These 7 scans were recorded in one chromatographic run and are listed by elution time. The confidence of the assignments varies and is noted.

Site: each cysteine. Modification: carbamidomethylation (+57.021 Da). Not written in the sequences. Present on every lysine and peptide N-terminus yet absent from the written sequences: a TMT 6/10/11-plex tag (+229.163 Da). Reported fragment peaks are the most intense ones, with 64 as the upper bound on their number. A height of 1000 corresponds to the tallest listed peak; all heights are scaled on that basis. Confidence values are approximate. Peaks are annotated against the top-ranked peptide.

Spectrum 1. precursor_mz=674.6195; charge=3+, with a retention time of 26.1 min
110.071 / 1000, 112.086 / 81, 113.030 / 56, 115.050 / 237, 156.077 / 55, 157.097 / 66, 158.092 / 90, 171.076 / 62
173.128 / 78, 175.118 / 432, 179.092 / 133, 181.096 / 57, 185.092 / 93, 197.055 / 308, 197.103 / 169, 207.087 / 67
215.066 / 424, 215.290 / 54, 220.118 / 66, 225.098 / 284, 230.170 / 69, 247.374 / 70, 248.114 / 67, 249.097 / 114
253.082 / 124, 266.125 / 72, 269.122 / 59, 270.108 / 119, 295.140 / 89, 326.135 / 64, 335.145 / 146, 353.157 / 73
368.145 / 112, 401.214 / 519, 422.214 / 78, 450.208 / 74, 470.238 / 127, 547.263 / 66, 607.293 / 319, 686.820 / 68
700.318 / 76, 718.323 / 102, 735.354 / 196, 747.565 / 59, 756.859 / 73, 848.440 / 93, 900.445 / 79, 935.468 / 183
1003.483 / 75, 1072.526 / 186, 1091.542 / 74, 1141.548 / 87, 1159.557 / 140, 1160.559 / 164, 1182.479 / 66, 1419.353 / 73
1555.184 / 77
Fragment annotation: none
Likeliest peptide: unidentified
Observed mass: 2020.837 Da

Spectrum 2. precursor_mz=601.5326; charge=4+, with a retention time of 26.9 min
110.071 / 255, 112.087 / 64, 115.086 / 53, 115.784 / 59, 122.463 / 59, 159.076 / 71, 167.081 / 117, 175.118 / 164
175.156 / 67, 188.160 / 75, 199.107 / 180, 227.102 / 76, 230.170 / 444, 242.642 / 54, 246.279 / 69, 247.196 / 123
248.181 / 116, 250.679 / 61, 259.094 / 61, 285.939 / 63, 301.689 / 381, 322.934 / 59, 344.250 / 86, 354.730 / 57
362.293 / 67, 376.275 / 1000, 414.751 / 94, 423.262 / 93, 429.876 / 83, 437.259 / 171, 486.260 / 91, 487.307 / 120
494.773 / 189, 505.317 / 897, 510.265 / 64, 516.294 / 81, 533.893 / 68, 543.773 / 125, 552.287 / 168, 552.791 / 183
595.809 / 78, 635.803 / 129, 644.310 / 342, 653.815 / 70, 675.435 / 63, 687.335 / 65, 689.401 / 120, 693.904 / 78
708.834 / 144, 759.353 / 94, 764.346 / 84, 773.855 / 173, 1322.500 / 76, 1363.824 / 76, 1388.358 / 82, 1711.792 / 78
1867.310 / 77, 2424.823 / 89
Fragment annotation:
ion	m/z
y1+	376.275
y2+	505.317
y3++	301.689
y4+	689.401
b5++	437.259
b6++	494.773
b7++	552.287
y2-H2O+	487.307
b6-NH3++	486.260
b7-NH3++	543.773
b9-H3PO4++	644.310
b10-H3PO4++	708.834
int. AS	159.076
int. PE-CO	199.107
int. PE	227.102
int. EE	259.094
imm H	110.071
imm R-NH3	112.087
cleaved tag	230.170
b7++ 13C	552.791
Likeliest peptide: RRGHHDDS(ph)DEEASPEK
P(correct): 0.99
Modified residues: phosphorylation on S8; Elemental formula: C89[13C]8H154N29[15N]2O38P; Intensity explained: 62%; Backbone bonds with an ion: 7 of 15; Observed mass: 2402.101 Da

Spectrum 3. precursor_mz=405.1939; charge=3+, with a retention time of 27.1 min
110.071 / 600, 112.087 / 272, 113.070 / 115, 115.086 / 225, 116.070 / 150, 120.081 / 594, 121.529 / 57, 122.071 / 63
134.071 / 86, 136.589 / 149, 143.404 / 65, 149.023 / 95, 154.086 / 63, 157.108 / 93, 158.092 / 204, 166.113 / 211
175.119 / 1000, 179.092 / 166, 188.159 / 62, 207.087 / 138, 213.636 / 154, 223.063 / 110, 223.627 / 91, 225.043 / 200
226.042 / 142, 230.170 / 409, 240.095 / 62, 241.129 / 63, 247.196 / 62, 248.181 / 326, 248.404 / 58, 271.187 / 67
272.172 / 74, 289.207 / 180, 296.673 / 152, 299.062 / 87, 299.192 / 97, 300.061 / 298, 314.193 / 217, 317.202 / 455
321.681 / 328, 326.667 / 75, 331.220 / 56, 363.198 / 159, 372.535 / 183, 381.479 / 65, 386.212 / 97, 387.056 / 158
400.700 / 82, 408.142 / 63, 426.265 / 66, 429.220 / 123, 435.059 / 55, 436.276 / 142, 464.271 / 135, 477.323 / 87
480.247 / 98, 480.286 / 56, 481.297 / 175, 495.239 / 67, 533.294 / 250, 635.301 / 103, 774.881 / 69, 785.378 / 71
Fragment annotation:
ion	m/z
y1+	175.119
y2+	331.220
y2++	166.113
y3++	223.627
b1+	317.202
b2+	464.271
y1-H2O+	157.108
y1-NH3+	158.092
y2-NH3+	314.193
y3-NH3+	429.220
y5-H3PO4++	326.667
b3-H3PO4+	533.294
b5-H3PO4+	785.378
a1+	289.207
a2+	436.276
prec-H3PO4+++	372.535
imm H	110.071
imm R-NH3	112.087
imm F	120.081
cleaved tag	230.170
Likeliest peptide: SFS(ph)HDRR
P(correct): 0.90
Modified residues: phosphorylation on S3; Elemental formula: C45[13C]4H78N16[15N]O17P; Intensity explained: 51%; Backbone bonds with an ion: 5 of 6; Observed mass: 1212.560 Da

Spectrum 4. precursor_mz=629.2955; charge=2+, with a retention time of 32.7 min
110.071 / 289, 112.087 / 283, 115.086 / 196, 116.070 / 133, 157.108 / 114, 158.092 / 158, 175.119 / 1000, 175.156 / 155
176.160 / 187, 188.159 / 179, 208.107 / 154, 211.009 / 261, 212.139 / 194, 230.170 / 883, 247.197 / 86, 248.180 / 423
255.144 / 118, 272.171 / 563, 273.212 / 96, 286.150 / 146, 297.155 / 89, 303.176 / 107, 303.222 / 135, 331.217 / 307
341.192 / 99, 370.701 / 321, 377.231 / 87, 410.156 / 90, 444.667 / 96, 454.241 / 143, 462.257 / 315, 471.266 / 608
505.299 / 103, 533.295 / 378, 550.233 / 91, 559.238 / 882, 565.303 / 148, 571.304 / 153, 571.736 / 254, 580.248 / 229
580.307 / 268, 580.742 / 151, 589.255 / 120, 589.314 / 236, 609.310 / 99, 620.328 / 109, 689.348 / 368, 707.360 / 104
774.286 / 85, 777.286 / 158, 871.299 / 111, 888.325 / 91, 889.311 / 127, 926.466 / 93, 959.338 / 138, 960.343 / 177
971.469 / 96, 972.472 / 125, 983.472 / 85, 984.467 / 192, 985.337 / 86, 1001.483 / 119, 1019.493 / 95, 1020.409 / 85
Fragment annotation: none
Likeliest peptide: none found
Observed mass: 1256.576 Da

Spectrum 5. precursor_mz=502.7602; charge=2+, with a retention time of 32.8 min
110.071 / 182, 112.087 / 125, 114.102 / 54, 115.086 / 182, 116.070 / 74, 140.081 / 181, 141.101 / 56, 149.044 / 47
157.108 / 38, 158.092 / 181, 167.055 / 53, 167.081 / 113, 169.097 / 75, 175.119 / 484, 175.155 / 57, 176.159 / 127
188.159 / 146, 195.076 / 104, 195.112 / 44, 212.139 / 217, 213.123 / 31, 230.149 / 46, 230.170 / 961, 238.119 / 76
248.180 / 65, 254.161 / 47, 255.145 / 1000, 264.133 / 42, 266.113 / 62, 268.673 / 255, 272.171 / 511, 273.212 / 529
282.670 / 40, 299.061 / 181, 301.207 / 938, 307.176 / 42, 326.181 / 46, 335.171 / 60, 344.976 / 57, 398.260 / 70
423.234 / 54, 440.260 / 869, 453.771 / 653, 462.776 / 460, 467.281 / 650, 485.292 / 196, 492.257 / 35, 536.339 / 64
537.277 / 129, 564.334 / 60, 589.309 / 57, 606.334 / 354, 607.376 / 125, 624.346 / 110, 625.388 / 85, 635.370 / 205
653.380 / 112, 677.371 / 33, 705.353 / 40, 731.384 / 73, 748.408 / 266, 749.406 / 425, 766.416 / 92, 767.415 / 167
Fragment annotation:
ion	m/z
y1+	175.119
y2+	272.171
y4+	440.260
b1+	301.207
b2+	398.260
y1-H2O+	157.108
y1-NH3+	158.092
y2-H2O+	254.161
y2-NH3+	255.145
y3-NH3+	326.181
y4-NH3+	423.234
y6-H3PO4+	606.334
b3-H3PO4+	467.281
b4-H3PO4+	564.334
b5-H3PO4+	635.370
a1+	273.212
prec-H3PO4++	453.771
int. PA-CO	141.101
int. PA	169.097
imm R-NH3	112.087
cleaved tag	230.170
Likeliest peptide: APS(ph)PAPR
P(correct): 0.90
Modified residues: phosphorylation on S3; Elemental formula: C38[13C]4H71N11[15N]O14P; Intensity explained: 61%; Backbone bonds with an ion: 5 of 6; Observed mass: 1003.506 Da

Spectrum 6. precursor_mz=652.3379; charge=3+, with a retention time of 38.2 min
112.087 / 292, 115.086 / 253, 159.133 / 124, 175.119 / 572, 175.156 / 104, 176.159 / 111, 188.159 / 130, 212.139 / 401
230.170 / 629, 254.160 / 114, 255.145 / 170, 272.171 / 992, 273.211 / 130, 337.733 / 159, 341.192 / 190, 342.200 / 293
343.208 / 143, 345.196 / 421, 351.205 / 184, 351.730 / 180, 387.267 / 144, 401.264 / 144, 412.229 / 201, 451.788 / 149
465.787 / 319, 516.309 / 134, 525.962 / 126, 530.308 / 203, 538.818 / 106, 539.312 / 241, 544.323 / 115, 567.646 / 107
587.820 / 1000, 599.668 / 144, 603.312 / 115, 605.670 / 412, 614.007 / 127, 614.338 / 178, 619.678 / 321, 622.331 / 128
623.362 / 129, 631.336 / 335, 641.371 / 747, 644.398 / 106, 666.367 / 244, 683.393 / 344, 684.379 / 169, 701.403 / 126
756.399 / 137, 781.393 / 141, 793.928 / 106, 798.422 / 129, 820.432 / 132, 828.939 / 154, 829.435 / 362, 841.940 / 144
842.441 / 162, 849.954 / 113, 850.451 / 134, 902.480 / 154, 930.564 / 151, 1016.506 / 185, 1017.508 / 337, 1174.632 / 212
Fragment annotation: none
Likeliest peptide: none found
Observed mass: 1953.992 Da

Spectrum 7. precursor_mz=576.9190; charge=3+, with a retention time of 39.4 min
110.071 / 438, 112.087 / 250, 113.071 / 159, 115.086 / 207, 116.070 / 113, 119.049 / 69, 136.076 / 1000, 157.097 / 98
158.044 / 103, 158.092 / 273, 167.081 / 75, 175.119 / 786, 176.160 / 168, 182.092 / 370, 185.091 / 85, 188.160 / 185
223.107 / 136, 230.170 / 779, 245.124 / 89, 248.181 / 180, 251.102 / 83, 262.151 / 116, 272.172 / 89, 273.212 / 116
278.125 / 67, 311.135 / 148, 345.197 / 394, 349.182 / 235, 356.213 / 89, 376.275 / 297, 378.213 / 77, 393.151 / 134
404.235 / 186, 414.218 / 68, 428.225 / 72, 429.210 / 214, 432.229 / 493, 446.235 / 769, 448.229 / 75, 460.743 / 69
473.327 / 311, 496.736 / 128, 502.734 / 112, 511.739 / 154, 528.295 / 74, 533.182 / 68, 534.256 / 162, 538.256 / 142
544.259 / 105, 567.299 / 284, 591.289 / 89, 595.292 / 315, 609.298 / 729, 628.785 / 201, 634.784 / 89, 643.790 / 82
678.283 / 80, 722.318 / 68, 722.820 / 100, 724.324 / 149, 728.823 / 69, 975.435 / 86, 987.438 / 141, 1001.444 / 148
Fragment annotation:
ion	m/z
y1+	175.119
y2+	262.151
y3+	349.182
y4+	446.235
y5+	609.298
y6+	724.324
b1+	345.197
b2+	432.229
b3+	595.292
y1-NH3+	158.092
y2-NH3+	245.124
y4-H2O+	428.225
y4-NH3+	429.210
y5-H2O+	591.289
y11-H3PO4++	643.790
b2-H2O+	414.218
b7-H3PO4++	511.739
b11-H3PO4++	728.823
a2+	404.235
a3+	567.299
prec-H3PO4+++	544.259
int. PS-CO	157.097
int. PS-H2O	167.081
int. PS	185.091
int. SY-CO	223.107
int. SY	251.102
imm R-NH3	112.087
imm Y	136.076
cleaved tag	230.170
Likeliest peptide: DSYS(ph)SRDYPSSR
P(correct): 0.50
Lower-ranked matches: DSYSS(ph)RDYPSSR 0.50
Observed mass: 1727.735 Da

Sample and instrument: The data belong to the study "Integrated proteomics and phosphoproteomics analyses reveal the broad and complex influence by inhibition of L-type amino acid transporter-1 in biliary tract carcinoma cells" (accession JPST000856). The biological material was derived from Homo sapiens. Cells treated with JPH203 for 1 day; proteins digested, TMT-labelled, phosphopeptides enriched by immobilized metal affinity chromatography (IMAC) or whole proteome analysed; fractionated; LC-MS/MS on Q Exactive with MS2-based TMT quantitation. Conditions of this sample: strain: KKU-213; material: biliary tract cancer cells; extract: IMAC phosphopeptide enrichment. Proteolysis: trypsin. Analysis was carried out on Q Exactive.